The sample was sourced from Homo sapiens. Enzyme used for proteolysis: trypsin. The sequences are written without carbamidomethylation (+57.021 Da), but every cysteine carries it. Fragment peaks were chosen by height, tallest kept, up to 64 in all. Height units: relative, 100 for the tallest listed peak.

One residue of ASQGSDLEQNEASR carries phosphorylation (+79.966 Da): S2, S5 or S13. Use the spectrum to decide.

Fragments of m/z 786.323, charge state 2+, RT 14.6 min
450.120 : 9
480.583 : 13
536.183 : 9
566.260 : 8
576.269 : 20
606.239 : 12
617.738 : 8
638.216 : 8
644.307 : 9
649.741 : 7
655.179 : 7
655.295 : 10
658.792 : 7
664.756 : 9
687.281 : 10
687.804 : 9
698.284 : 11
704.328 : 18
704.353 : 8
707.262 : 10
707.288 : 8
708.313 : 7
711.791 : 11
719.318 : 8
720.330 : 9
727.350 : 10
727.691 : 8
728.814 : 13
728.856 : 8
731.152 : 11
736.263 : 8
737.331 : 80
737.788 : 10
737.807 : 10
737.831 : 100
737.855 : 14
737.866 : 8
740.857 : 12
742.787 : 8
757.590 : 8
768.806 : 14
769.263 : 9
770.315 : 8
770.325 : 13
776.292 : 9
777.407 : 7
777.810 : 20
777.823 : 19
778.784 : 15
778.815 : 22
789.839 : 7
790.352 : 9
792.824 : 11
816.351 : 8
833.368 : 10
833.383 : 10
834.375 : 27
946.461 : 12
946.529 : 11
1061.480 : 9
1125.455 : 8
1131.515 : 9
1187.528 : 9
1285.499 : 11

On the basis of y12(2+) at 707.288 and y11 at 1285.499, the site that fits is S5, not S2. Modification at S5 explains y5 at 576.269, y6 at 704.328 and y8 at 946.461; modification at S13 does not. The modification is located at S5, i.e. ASQGS(ph)DLEQNEASR.

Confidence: 0.95
Fragment annotation:
- y5, 576.269
- y6, 704.328
- y12(2+), 707.288
- prec-98(2+), 737.331
- prec-98(2+)+i, 737.831
- b8-98, 770.325
- prec-17(2+), 777.810
- y7-17, 816.351
- y7, 833.368
- y8, 946.461
- y9, 1061.480
- y11-98, 1187.528
- y11, 1285.499